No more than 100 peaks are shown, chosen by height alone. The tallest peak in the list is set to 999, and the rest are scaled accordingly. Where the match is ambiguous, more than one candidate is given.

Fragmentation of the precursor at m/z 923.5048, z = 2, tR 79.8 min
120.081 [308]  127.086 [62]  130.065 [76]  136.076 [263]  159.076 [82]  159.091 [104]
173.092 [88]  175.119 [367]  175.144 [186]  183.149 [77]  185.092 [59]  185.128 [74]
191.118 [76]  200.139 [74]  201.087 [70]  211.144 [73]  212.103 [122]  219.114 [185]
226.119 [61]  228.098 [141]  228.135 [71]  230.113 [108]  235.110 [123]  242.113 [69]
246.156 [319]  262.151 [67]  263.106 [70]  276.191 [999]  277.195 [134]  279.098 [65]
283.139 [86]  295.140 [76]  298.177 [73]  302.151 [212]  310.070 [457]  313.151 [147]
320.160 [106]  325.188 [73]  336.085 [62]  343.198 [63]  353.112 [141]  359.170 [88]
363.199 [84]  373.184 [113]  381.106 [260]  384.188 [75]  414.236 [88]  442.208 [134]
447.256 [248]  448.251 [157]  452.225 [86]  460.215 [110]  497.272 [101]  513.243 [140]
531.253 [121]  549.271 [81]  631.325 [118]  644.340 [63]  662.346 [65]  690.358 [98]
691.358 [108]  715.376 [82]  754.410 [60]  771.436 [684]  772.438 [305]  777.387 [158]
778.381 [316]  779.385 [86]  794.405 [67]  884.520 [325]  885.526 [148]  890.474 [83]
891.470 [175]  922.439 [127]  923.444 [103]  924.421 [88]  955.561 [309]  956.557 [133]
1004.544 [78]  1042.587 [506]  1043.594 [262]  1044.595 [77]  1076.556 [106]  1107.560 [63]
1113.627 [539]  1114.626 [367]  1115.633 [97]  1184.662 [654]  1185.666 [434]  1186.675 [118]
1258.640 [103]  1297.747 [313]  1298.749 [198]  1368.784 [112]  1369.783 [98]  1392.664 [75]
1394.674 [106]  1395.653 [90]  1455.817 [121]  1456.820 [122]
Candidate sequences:
1. FATASALAASALPSLVEAR [firm, 99%]
Formula: C82H136N22O26
Mass error: -2.5 ppm
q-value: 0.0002
Organism: Salpingoeca rosetta
Precursor neutral mass: 1844.995 Da
Labelled peaks: [(175.119, "y1"), (246.156, "y2"), (771.436, "y7"), (884.520, "y8"), (955.561, "y9"), (1042.587, "y10"), (1113.627, "y11"), (1184.662, "y12"), (1297.747, "y13"), (1368.784, "y14"), (1455.817, "y15"), (219.114, "b2"), (320.160, "b3"), (549.271, "b6"), (662.346, "b7"), (754.410, "y7-NH3"), (302.151, "b3-H2O"), (373.184, "b4-H2O"), (460.215, "b5-H2O"), (531.253, "b6-H2O"), (644.340, "b7-H2O"), (715.376, "b8-H2O"), (191.118, "a2"), (159.076, "internal AS"), (173.092, "internal AT"), (183.149, "internal LP-CO"), (185.092, "internal PS"), (185.128, "internal AL"), (201.087, "internal EA"), (211.144, "internal LP"), (212.103, "internal ASA-H2O"), (230.113, "internal ASA"), (298.177, "internal LPS"), (343.198, "internal ASAL"), (120.081, "F immonium"), (772.438, "y7 isotope"), (885.526, "y8 isotope"), (956.557, "y9 isotope"), (1043.594, "y10 isotope"), (1044.595, "y10 2nd isotope"), (1114.626, "y11 isotope"), (1115.633, "y11 2nd isotope"), (1185.666, "y12 isotope"), (1186.675, "y12 2nd isotope"), (1298.749, "y13 isotope"), (1369.783, "y14 isotope"), (1456.820, "y15 isotope")]

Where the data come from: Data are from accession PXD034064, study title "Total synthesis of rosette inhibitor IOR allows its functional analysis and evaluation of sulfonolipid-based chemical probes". The peptides result from digestion with trypsin.